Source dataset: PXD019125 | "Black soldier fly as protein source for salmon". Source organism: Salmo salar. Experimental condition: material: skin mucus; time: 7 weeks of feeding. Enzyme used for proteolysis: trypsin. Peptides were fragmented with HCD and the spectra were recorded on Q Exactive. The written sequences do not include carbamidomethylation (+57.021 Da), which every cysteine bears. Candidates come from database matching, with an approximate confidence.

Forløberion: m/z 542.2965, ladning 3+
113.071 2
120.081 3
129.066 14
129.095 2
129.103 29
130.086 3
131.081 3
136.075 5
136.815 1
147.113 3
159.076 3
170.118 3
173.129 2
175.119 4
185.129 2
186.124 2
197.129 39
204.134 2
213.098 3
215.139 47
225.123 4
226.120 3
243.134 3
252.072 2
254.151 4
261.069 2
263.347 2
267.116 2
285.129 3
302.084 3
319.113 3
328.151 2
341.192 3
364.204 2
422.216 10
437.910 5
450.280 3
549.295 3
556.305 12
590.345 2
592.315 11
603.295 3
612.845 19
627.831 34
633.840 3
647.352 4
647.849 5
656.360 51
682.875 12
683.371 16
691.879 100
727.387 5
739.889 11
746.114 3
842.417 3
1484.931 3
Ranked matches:
1) EIASLIRDTERHGK (0.99)
PTMs: none | Molecular formula: C68H117N23O23 | Monoisotopic mass: 1623.8693 Da | Error: -1.0 ppm | Explained intensity: 67% | Precursor neutral mass: 1623.868 Da
Peaks accounted for:
129.103 → y1-H2O+
130.086 → y1-NH3+
131.081 → internal AS-CO
147.113 → y1+
159.076 → internal AS
185.129 → internal IA
186.124 → y2-H2O+
204.134 → y2+
215.139 → a2+
225.123 → b2-H2O+
243.134 → b2+
341.192 → y3+
437.910 → y11+++
556.305 → y9++
612.845 → y10++
633.840 → b11-H2O++
647.352 → y11-H2O++
647.849 → y11-NH3++
656.360 → y11++
682.875 → y12-H2O++
683.371 → y12-NH3++
691.879 → y12++
727.387 → y6+
739.889 → b13++
842.417 → y7+